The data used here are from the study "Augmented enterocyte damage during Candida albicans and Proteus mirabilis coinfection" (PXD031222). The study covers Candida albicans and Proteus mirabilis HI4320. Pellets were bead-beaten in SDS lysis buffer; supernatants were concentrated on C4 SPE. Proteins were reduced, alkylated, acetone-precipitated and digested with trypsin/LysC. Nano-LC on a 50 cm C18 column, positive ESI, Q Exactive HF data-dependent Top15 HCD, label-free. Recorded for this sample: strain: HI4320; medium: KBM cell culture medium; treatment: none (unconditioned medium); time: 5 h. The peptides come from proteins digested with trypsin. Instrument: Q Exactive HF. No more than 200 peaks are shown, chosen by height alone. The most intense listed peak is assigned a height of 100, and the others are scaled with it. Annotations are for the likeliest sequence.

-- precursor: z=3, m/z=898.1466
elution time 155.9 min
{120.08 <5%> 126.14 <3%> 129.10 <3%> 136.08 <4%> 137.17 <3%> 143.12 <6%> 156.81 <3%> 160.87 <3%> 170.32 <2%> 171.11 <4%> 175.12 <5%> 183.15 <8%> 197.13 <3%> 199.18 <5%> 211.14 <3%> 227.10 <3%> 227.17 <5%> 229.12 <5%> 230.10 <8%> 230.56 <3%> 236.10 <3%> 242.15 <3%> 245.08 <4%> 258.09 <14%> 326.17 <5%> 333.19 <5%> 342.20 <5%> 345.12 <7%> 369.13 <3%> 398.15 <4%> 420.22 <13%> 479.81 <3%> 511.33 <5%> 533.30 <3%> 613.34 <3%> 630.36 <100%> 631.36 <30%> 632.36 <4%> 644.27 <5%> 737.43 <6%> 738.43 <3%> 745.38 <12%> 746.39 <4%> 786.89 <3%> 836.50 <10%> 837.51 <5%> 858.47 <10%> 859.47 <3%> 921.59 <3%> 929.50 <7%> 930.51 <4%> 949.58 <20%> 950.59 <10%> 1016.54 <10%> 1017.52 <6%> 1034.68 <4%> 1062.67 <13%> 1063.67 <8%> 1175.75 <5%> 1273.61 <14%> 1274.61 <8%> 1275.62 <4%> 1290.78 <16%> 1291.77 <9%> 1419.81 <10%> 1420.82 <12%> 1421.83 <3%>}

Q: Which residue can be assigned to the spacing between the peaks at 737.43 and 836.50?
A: Taking the difference yields 99.07, in agreement with valine (V), residue mass 99.07.

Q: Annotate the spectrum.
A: 143.12 = a2, 171.11 = b2, 175.12 = y1, 183.15 = int(PI-CO), 199.18 = int(LL-CO), 211.14 = int(PI), 227.10 = int(PE), 227.17 = int(LL), 229.12 = int(EV), 230.10 = int(PC[+57.0215]-CO), 242.15 = b3, 245.08 = int(DE), 258.09 = int(PC[+57.0215]), 326.17 = int(PEV), 333.19 = y3, 342.20 = int(EVL), 345.12 = int(PC[+57.0215]S), 420.22 = y4, 511.33 = b5, 533.30 = y5, 613.34 = y6-NH3, 630.36 = y6, 631.36 = y6 iso1, 632.36 = y6 iso2, 644.27 = int(PC[+57.0215]SALD), 737.43 = b7, 738.43 = b7 iso1, 745.38 = y7, 836.50 = b8, 837.51 = b8 iso1, 858.47 = y8, 859.47 = y8 iso1, 921.59 = a9, 929.50 = y9, 930.51 = y9 iso1, 949.58 = b9, 950.59 = b9 iso1, 1016.54 = y10, 1034.68 = a10, 1062.67 = b10, 1063.67 = b10 iso1, 1175.75 = b11, 1273.61 = y12, 1274.61 = y12 iso1, 1275.62 = y12 iso2, 1290.78 = b12, 1291.77 = b12 iso1, 1419.81 = b13

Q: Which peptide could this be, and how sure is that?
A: GIAIRPEVLLLDEPC[+57.0215]SALDPISTGR (0.99)

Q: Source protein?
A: Phosphate ABC transporter, ATP-binding protein (pstB, B4EZJ8, Proteus mirabilis), residues 168 to 192.

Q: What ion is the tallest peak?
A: The ion at m/z 630.36 is y6, corresponding to the last 6 residues (PISTGR), charge 1+.

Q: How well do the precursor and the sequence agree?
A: Theoretical m/z = 898.1495, thus error = -3.2 ppm.

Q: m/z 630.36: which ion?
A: m/z 630.36 is due to y6, that is, the last 6 residues (PISTGR), charge 1+.